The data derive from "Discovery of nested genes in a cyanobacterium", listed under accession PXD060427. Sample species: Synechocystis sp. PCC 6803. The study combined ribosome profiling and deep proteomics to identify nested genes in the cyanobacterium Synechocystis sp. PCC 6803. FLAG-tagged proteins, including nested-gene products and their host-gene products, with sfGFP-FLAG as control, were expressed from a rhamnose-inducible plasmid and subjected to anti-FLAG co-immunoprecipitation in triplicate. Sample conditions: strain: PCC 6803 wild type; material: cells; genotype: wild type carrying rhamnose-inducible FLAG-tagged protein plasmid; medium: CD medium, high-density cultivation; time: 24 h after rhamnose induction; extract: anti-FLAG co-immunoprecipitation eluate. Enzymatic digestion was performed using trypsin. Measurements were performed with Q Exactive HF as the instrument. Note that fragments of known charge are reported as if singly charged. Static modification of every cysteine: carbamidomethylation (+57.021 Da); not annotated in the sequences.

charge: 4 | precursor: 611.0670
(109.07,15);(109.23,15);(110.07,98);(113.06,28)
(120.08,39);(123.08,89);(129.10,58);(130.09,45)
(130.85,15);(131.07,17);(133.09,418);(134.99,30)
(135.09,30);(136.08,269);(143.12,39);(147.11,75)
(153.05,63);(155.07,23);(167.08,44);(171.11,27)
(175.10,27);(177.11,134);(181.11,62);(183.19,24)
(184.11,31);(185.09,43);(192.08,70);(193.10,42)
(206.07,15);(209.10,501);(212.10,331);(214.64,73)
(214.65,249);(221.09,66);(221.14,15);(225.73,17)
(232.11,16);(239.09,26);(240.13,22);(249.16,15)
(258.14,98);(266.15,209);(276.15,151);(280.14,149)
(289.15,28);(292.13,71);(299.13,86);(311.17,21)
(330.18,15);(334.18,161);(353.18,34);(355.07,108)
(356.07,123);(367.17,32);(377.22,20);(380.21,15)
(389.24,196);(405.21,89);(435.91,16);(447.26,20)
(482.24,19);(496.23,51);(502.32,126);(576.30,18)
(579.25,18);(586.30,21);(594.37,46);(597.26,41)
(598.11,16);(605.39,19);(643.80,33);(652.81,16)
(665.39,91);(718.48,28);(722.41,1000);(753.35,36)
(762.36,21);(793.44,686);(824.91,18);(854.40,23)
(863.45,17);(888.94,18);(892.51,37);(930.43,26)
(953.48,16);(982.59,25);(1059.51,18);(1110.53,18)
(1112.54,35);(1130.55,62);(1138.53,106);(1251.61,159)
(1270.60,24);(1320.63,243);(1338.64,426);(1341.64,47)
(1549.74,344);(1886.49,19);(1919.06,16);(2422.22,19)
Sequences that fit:
#1 AHASTEGVTHFLSPNVAGYLIEK - 0.99
Modified residues: none
Elemental formula: C110H169N29O34
Error: +0.1 ppm
Backbone bonds with an ion: 18 of 22
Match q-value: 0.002
Protein match: Phosphoglycerate kinase (pgk, P74421)
Residues: 156-178
Species: Synechocystis sp.
Stretches of unproven order: A1-H2, T5-E6, G7-V8, P14-N15
Labelled peaks: 147.11: y1 | 276.15: y2 | 389.24: y3 | 502.32: y4 | 665.39: y5 | 722.41: y6 | 793.44: y7 | 892.51: y8 | 209.10: b2 | 280.14: b3 | 367.17: b4 | 597.26: b6 | 299.13: b6²⁺ | 753.35: b8 | 854.40: b9 | 496.23: b10²⁺ | 1138.53: b11 | 1251.61: b12 | 1338.64: b13 | 1549.74: b15 | 824.91: b16²⁺ | 888.94: b18²⁺ | 129.10: y1-H2O | 130.09: y1-NH3 | 258.14: y2-H2O | 579.25: b6-H2O | 1320.63: b13-H2O | 181.11: a2 | 1110.53: a11 | 143.12: internal VA-CO | 167.08: internal SP-H2O | 171.11: internal VA | 184.11: internal PN-CO | 185.09: internal SP | 193.10: internal GY-CO | 212.10: internal PN | 221.09: internal GY | 292.13: internal AGY | 311.17: internal PNV | 334.18: internal GYL | 405.21: internal AGYL | 447.26: internal GYLI | 110.07: immonium H | 120.08: immonium F | 136.08: immonium Y